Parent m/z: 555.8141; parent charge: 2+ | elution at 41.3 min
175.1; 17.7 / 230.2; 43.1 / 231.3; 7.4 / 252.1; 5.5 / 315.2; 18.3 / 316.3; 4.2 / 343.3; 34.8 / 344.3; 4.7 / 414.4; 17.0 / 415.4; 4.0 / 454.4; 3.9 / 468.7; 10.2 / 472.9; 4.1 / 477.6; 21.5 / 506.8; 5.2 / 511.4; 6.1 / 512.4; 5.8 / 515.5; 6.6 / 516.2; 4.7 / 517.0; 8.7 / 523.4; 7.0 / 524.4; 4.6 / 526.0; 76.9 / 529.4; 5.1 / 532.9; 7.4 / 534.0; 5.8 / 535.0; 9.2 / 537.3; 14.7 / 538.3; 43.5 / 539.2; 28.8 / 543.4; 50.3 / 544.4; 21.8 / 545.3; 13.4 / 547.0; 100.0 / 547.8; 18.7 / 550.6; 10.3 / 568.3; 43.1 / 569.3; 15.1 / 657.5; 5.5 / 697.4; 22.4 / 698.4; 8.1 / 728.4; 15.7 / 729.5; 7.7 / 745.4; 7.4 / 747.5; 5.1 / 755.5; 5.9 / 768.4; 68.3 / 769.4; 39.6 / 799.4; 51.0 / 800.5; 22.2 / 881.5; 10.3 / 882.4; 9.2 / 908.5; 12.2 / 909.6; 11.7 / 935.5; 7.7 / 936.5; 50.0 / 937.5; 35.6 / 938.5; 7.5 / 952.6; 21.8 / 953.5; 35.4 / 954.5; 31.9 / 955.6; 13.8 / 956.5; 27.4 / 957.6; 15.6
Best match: (tmt)-IAEGGAAHR
Confidence: 0.99
Calculated mass: 1109.6144 Da; Precursor error: -0.7 ppm; Cleavages seen: 8 of 8; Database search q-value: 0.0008; Species: Homo sapiens; Observed mass: 1109.614 Da; Order taken from the database: none
Peaks accounted for: 175.1 y1; 315.2 a1; 343.3 b1; 414.4 b2; 415.4 b2 13C; 454.4 y4; 511.4 y5; 515.5 a3; 543.4 b3; 544.4 b3 13C; 547.0 parent-H2O^2; 568.3 y6; 569.3 y6 13C; 657.5 b5; 697.4 y7; 698.4 y7 13C; 728.4 b6; 729.5 b6 13C; 768.4 y8; 769.4 y8 13C; 799.4 b7; 800.5 b7 13C; 908.5 a8; 936.5 b8; 937.5 b8 13C

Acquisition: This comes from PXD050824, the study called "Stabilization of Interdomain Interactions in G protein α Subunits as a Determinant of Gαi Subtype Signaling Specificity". The sample was taken from Homo sapiens. Digestion: trypsin. Instrument = Orbitrap Fusion; fragmentation = CID. The fragment scans are low resolution (about ±0.5 m/z).